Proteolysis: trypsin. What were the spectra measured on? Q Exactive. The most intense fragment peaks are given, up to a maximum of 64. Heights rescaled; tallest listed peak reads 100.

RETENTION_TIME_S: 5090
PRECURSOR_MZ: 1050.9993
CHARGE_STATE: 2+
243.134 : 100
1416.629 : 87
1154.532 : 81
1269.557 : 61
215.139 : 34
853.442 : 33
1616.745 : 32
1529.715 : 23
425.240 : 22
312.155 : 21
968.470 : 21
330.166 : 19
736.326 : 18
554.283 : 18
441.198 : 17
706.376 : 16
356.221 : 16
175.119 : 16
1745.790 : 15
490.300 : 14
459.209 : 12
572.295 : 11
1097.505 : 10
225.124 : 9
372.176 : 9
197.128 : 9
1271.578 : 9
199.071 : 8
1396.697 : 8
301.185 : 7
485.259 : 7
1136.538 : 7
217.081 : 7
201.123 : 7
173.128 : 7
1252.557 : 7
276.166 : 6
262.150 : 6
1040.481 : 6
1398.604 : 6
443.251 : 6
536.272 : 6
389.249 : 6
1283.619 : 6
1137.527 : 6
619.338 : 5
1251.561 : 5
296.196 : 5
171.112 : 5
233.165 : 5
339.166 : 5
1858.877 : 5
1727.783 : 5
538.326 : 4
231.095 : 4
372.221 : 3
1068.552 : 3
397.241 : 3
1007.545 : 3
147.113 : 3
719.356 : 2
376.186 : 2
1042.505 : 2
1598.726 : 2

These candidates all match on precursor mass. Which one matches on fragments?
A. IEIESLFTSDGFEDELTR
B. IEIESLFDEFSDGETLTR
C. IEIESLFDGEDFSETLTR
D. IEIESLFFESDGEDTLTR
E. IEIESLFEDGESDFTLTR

C: IEIESLFDGEDFSETLTR.

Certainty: 0.99
Matched peaks: 173.13 internal SL-CO, 175.12 y1, 199.07 internal ES-H2O, 201.12 internal SL, 215.14 a2, 217.08 internal ES, 225.12 b2-H2O, 243.13 b2, 276.17 y2, 312.16 internal IES-H2O, 330.17 internal IES, 356.22 b3, 372.18 internal EIE, 372.22 y3-NH3, 376.19 internal LFD, 389.25 y3, 443.25 internal IESL, 459.21 internal EIES, 485.26 b4, 490.30 y4, 554.28 b5-H2O, 572.30 b5, 619.34 y5, 706.38 y6, 853.44 y7, 968.47 y8, 1097.51 y9, 1136.54 y10-H2O, 1154.53 y10, 1251.56 y11-H2O, 1252.56 y11-H2O iso1, 1269.56 y11, 1398.60 y12-H2O, 1416.63 y12, 1529.72 y13, 1598.73 y14-H2O, 1616.75 y14, 1727.78 y15-H2O, 1745.79 y15, 1858.88 y16